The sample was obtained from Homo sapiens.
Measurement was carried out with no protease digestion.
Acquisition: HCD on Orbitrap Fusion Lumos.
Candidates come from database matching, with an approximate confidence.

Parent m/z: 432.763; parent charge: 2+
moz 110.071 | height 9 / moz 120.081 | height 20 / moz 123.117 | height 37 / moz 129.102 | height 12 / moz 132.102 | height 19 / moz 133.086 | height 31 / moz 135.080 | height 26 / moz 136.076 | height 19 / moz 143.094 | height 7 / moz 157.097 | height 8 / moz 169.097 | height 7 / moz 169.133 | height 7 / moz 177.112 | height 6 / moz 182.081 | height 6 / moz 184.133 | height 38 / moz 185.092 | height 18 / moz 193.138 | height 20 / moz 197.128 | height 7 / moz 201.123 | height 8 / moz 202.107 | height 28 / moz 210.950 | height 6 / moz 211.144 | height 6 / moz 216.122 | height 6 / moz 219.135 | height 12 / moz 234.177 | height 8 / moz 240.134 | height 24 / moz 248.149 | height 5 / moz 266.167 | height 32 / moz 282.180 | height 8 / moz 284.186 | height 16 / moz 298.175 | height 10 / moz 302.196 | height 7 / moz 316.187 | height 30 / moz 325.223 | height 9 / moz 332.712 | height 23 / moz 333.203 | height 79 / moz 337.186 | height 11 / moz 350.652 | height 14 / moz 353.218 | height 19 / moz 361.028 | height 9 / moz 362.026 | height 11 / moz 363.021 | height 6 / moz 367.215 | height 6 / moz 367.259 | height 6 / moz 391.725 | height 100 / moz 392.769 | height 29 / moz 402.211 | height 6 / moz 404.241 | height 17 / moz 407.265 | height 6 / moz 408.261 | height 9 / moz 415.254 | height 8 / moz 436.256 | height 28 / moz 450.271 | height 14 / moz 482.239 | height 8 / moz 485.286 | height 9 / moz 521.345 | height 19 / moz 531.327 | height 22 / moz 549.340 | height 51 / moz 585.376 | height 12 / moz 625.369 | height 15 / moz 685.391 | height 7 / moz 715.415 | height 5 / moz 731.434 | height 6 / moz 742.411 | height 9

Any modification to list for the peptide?
Modifications to report: none.

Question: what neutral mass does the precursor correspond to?
863.511 Da, obtained as 2 × (m/z − 1.00728).

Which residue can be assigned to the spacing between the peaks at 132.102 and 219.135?
Gap of 87.033 observed, consistent with residue mass 87.032 for serine (S).

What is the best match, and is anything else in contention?
#1 IPAAPVPSL, high, 98%

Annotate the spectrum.
132.102 [y1]; 219.135 [y2]; 316.187 [y3]; 415.254 [y4]; 211.144 [b2]; 282.180 [b3]; 353.218 [b4]; 450.271 [b5]; 549.340 [b6]; 201.123 [y2-H2O]; 298.175 [y3-H2O]; 531.327 [b6-H2O]; 715.415 [b8-H2O]; 325.223 [a4]; 521.345 [a6]

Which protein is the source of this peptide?
RNA-binding protein 38 (RBM38, Q9H0Z9), residues 157 to 165.

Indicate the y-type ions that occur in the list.
y1, y2, y3 and y4.

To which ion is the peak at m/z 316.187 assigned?
At m/z 316.187: y3, corresponding to the last 3 residues (PSL), charge 1+.